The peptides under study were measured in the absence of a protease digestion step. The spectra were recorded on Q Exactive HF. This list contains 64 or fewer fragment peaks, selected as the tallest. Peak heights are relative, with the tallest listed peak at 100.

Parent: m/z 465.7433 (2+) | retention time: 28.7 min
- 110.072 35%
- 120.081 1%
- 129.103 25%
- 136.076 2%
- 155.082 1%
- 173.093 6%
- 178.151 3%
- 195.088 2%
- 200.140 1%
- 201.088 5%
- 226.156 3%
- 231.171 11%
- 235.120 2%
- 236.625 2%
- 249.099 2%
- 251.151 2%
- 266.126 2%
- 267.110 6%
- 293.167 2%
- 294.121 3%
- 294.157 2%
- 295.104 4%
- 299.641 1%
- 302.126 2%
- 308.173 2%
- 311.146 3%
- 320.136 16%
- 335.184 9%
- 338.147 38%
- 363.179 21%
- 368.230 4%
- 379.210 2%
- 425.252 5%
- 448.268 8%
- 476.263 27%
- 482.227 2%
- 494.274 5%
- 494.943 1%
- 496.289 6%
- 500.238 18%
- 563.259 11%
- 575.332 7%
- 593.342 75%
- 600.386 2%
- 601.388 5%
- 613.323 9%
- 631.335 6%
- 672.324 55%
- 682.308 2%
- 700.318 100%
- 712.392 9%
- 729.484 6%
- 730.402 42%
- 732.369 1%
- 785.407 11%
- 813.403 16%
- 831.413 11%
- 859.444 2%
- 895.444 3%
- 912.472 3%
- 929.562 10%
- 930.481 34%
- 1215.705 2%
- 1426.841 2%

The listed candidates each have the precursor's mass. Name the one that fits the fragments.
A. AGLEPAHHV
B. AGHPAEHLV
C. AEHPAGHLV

C
How many b and y ions match? 2 for A, 8 for B and 12 for C.

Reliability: confident
Marked peaks: {"y2": 231.171, "y3": 368.230, "y4": 425.252, "y5": 496.289, "y6": 593.342, "y7": 730.402, "y8": 859.444, "b2": 201.088, "b3": 338.147, "b6": 563.259, "b7": 700.318, "b8": 813.403, "b3-H2O": 320.136, "b7-H2O": 682.308, "a2": 173.093, "a7": 672.324, "a8": 785.407, "prec": 930.481, "GH internal": 195.088, "HP internal": 235.120, "EH-H2O internal": 249.099, "HL internal": 251.151, "AGH internal": 266.126, "EH internal": 267.110, "GHL internal": 308.173, "HPAG internal": 363.179, "AGHL internal": 379.210, "PAGHL internal": 476.263, "imm(H)": 110.072}